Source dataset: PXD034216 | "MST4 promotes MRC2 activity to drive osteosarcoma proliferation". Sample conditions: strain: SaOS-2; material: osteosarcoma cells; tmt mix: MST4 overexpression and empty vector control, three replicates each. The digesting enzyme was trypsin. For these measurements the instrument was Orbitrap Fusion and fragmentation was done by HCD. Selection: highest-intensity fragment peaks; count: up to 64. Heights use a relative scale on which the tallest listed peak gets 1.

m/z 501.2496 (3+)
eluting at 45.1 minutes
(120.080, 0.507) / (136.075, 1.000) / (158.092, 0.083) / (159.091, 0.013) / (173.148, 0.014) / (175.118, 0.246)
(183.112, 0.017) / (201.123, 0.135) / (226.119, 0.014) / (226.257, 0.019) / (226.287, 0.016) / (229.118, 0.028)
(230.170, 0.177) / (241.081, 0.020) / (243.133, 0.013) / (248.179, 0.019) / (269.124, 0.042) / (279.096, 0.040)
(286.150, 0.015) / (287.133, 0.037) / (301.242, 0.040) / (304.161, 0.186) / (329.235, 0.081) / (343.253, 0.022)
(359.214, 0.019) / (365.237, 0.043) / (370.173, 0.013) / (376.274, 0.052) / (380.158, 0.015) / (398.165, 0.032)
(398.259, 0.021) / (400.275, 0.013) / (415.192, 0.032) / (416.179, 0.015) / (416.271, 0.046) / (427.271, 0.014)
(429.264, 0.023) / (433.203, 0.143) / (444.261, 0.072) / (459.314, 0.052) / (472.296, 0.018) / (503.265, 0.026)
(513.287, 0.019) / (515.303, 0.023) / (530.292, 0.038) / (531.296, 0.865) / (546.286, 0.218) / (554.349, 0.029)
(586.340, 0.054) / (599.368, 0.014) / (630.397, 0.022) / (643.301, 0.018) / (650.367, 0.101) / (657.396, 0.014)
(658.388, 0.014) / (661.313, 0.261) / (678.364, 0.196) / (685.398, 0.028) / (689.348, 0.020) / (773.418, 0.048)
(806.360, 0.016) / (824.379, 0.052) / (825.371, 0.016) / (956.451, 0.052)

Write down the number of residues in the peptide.
It has 10 residues.

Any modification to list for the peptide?
Yes, it is modified: a TMT 6/10/11-plex tag on the N-terminus.

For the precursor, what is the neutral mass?
Multiplying (m/z − 1.00728) by 3 gives a neutral mass of 1500.727 Da.

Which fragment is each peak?
120.080 is F immonium, 136.075 is Y immonium, 158.092 is y1-NH3, 175.118 is y1, 201.123 is internal-DI-CO, 229.118 is internal-DI, 230.170 is intact tag, 243.133 is internal-IE, 279.096 is internal-YD, 286.150 is y2-H2O, 287.133 is y2-NH3, 301.242 is a1, 304.161 is y2, 329.235 is b1, 398.259 is b2-H2O, 415.192 is y3-H2O, 416.179 is y3-NH3, 416.271 is b2, 433.203 is y3, 513.287 is b3-H2O, 531.296 is b3, 546.286 is y4, 643.301 is y5-H2O, 650.367 is a4, 661.313 is y5, 678.364 is b4, 806.360 is y6-H2O, 824.379 is y6, 956.451 is b6

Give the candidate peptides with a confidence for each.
{"(+229.16)-VSDFYDIEER": 0.99}

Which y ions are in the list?
y1, y2, y3, y4, y5 and y6.